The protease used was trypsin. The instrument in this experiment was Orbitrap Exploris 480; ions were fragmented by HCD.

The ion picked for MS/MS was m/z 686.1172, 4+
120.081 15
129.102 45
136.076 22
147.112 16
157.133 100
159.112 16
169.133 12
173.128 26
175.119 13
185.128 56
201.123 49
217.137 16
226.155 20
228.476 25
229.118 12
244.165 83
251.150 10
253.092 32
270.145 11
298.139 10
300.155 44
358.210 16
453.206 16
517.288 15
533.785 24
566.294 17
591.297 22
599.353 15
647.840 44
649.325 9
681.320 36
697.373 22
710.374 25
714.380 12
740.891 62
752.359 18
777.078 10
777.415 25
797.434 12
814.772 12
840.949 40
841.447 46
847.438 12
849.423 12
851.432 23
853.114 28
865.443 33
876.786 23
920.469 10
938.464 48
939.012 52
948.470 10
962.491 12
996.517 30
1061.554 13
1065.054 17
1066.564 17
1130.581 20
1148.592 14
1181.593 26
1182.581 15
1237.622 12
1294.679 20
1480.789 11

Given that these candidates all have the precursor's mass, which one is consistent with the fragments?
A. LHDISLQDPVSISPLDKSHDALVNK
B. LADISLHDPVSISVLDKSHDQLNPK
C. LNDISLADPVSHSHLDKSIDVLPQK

B, peptide LADISLHDPVSISVLDKSHDQLNPK. Matched b and y ions stand at 4 for A, 32 for B and 2 for C.

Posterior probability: 99%
Annotated peaks:
129.102 y1-H2O
147.112 y1
157.133 a2
173.128 int IS-CO
185.128 b2
201.123 int IS
226.155 y2-H2O
229.118 int DI
244.165 y2
251.150 int LH
253.092 int HD
300.155 b3
358.210 y3
453.206 int SLHD
533.785 y9++
591.297 y10++
599.353 y5
647.840 y11++
697.373 y12++
710.374 y19+++
714.380 y6
740.891 y13++
777.078 y21+++
777.415 y21+++ isotope
797.434 y14++
814.772 y22+++
840.949 y15++
841.447 y15++ isotope
847.438 b8-H2O
851.432 y7
853.114 y23+++
865.443 b8
876.786 y24+++
920.469 y8-H2O
938.464 y8
939.012 y17++
962.491 b9
996.517 y18++
1061.554 b10
1065.054 y19++
1066.564 y9
1130.581 b11-H2O
1148.592 b11
1181.593 y10
1294.679 y11
1480.789 y13